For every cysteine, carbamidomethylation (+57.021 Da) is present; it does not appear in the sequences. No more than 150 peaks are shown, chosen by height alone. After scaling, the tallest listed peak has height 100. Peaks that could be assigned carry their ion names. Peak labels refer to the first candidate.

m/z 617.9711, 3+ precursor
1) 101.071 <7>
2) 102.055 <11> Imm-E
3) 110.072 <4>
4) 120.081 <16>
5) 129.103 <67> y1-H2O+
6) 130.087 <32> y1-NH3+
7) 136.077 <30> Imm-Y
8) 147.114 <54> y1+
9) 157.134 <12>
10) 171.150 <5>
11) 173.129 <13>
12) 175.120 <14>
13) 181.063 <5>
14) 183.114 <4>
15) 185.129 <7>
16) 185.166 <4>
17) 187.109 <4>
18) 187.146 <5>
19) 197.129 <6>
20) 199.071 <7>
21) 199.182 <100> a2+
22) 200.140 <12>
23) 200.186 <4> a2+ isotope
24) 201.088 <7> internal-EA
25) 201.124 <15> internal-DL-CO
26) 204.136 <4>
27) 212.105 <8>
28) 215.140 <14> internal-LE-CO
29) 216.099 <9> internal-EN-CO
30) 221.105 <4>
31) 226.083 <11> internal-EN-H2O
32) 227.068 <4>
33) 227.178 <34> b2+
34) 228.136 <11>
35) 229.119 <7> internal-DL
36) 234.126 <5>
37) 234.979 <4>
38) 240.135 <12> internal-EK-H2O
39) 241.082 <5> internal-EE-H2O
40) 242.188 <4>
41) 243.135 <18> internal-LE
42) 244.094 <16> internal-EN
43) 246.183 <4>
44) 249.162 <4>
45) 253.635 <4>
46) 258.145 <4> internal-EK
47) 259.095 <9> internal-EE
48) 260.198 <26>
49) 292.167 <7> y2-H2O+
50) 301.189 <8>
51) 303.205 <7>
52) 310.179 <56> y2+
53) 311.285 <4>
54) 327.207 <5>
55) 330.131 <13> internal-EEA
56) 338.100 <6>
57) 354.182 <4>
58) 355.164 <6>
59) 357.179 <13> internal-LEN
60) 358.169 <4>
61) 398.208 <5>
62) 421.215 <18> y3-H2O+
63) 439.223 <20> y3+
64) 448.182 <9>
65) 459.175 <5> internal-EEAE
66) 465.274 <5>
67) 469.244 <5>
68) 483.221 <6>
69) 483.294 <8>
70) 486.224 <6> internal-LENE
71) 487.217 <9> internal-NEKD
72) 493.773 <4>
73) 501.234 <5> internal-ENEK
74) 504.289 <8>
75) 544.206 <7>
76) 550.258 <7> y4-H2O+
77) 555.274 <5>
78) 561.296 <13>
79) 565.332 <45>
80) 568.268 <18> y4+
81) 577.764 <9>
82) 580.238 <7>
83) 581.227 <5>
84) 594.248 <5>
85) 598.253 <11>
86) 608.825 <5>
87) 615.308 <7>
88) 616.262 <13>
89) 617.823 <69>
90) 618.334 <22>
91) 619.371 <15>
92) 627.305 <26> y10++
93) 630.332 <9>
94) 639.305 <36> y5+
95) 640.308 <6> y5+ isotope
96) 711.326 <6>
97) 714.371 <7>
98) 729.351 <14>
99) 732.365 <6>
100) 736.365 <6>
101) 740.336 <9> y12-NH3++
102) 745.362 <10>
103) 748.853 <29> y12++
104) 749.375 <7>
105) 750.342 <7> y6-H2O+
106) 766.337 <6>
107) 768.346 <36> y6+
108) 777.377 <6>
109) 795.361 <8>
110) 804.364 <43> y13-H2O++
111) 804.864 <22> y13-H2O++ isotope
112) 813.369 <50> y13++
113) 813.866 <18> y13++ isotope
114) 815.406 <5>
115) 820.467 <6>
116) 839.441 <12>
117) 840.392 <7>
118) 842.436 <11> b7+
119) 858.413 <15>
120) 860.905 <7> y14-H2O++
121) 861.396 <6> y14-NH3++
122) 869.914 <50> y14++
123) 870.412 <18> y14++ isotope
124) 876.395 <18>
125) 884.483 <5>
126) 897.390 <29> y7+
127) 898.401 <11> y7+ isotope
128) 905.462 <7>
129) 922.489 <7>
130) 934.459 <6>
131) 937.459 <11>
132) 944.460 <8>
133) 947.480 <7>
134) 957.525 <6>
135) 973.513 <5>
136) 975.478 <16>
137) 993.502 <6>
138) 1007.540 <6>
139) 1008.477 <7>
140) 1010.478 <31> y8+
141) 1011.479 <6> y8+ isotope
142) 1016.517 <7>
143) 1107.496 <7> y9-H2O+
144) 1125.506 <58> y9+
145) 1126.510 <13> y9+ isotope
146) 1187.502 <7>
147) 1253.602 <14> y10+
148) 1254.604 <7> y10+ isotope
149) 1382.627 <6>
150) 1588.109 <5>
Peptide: ILENEKDLEEAEEYK
Confidence in the match: 99%
Mods: none | Monoisotopic mass: 1850.8786 Da | Error: +7.0 ppm | Backbone bonds with an ion: 13 of 14 | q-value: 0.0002 | Species: Homo sapiens | Stretches of unproven order: N4-E5

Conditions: Source organism: Homo sapiens. The sample: strain: RKO; material: cell lysate; health: colorectal cancer; treatment: glyceraldehyde 3-phosphate. Digestion protease: trypsin. Instrument = Orbitrap Fusion Lumos; fragmentation = HCD.